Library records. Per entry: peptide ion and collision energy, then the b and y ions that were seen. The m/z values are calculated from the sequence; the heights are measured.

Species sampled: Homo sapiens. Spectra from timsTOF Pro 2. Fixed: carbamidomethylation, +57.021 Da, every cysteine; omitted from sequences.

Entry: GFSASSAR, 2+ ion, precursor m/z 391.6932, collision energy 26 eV
246.156,28 "y2"
292.129,36 "b3"
333.188,71 "y3"
363.166,20 "b4"
420.220,128 "y4"
491.257,133 "y5"
578.289,1000 "y6"
725.358,30 "y7"

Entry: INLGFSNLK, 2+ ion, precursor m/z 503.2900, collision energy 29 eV
398.240,1000 "b4"
461.272,431 "y4"
608.340,413 "y5"
665.362,743 "y6"
746.383,449 "b7"
778.446,211 "y7"
892.489,826 "y8"

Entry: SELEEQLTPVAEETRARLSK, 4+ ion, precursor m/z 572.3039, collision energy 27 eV
217.082,262 "b2"
330.166,157 "b3"
416.262,356 "y7²⁺"
459.209,272 "b4"
545.304,565 "y9²⁺"
580.823,560 "y10²⁺"
588.251,136 "b5"
630.357,419 "y11²⁺"
678.883,1000 "y12²⁺"
716.310,304 "b6"
729.407,461 "y13²⁺"
785.949,220 "y14²⁺"
829.394,419 "b7"
914.500,325 "y16²⁺"
979.021,246 "y17²⁺"

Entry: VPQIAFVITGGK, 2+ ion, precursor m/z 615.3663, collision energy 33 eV
325.187,370 "b3"
362.203,583 "y4"
438.271,771 "b4"
475.287,386 "y5"
509.308,1000 "b5"
574.356,685 "y6"
656.377,394 "b6"
721.424,756 "y7"
755.445,228 "b7"
792.461,677 "y8"
868.529,527 "b8"
905.545,748 "y9"
1033.604,346 "y10"
1083.620,394 "b11"
1130.657,386 "y11"

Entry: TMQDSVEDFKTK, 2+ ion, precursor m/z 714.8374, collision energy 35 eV
248.160,231 "y2"
361.154,49 "b3"
376.255,568 "y3"
476.181,208 "b4"
523.324,811 "y4"
563.213,117 "b5"
638.351,428 "y5"
767.393,1000 "y6"
791.324,80 "b7"
866.462,413 "y7"
906.351,337 "b8"
953.494,489 "y8"
1053.419,125 "b9"
1068.521,803 "y9"
1181.514,224 "b10"
1196.579,545 "y10"
1282.562,87 "b11"
1327.620,163 "y11"